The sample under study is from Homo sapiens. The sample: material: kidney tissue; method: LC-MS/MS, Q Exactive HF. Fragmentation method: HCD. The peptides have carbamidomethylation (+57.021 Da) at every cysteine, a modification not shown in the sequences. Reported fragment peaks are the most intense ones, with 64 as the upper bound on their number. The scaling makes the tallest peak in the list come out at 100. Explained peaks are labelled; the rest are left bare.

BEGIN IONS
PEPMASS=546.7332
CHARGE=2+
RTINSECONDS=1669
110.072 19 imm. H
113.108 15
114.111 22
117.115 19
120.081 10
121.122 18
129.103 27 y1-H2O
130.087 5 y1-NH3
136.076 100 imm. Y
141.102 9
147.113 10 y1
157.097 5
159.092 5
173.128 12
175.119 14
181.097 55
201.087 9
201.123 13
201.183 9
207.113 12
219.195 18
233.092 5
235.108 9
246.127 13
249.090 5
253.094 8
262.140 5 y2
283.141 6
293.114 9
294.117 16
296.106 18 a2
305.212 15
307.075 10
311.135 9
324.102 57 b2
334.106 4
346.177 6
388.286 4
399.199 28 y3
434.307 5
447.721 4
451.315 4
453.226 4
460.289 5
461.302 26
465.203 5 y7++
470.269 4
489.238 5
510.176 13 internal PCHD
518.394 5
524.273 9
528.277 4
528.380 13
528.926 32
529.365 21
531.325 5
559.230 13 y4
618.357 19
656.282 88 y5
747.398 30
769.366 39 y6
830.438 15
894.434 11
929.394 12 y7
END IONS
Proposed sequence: YCLPCHDK
Match confidence: 99%
Mods: only the fixed ones | Molecular formula: C46H69N13O14S2 | Calculated mass: 1091.4528 Da | Bonds covered: 7 of 7 | Observed mass: 1091.452 Da